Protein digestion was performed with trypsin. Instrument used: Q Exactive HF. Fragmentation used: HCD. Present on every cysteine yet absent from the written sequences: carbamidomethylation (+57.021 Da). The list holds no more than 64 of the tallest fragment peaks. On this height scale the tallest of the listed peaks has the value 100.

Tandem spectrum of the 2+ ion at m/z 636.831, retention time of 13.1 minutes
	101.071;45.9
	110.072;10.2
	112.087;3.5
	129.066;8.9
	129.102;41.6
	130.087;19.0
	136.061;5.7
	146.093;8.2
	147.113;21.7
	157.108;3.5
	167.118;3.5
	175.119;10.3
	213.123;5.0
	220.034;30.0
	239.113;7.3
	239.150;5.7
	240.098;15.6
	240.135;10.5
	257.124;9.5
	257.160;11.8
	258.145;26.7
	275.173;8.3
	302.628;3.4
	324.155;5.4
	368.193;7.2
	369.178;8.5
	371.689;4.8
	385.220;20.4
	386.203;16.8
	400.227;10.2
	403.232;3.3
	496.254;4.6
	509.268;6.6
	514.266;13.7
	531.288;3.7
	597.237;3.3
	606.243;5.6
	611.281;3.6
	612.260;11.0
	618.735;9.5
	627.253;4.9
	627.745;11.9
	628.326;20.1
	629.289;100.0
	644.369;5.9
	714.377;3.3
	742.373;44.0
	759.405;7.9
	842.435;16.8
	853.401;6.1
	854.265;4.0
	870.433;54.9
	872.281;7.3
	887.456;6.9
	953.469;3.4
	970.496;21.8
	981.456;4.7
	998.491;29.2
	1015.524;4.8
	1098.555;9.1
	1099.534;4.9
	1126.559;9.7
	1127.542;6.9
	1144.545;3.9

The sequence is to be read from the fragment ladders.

Neutral precursor mass: 1271.647 Da, from m/z 636.831 at charge 2+.

y series, read from the C-terminus, starting from water plus a proton (19.018):
y1 147.113: +128.095 = K
y2 275.173: +128.060 = Q
y3 403.232: +128.059 = Q
y4 531.288: +128.056 = Q
y5 644.369: +113.081 = L/I
y6 759.405: +115.036 = D
What is left from the last y ion to MH+: 513.25 = residues not identified by this step

Stepping through the b ions from the N-terminus, beginning from a proton (1.007):
b? 385.220: +384.213 = residues not identified by this step
b? 514.266: +129.046 = E
b? 629.289: +115.023 = D
b? 742.373: +113.084 = L/I
b? 870.433: +128.060 = Q
b? 998.491: +128.058 = Q
b? 1126.559: +128.068 = Q
Mass difference, last b ion to MH+ minus H2O: 128.09 = K

What the steps support is <gap 384.213>EDLQQQK; they leave the rest open. Read L as L or I.

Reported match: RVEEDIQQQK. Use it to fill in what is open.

Gap 384.213 -> RVE (384.212)
Total: 1271.647 Da calculated, 1271.647 Da from the precursor.

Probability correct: 99%
Assignments:
* 101.071 = imm(Q)
* 112.087 = imm(R-NH3)
* 129.102 = y1-H2O
* 130.087 = y1-NH3
* 147.113 = y1
* 239.150 = b2-NH3
* 257.124 = internal QQ
* 257.160 = y2-H2O
* 258.145 = y2-NH3
* 275.173 = y2
* 368.193 = b3-NH3
* 371.689 = b6++
* 385.220 = b3
* 386.203 = y3-NH3
* 403.232 = y3
* 496.254 = b4-H2O
* 514.266 = b4
* 531.288 = y4
* 611.281 = b5-H2O
* 612.260 = b5-NH3
* 628.326 = prec-NH3++
* 629.289 = b5
* 644.369 = y5
* 714.377 = a6
* 742.373 = b6
* 759.405 = y6
* 842.435 = a7
* 853.401 = b7-NH3
* 870.433 = b7
* 970.496 = a8
* 981.456 = b8-NH3
* 998.491 = b8
* 1098.555 = y9-H2O
* 1099.534 = y9-NH3
* 1126.559 = b9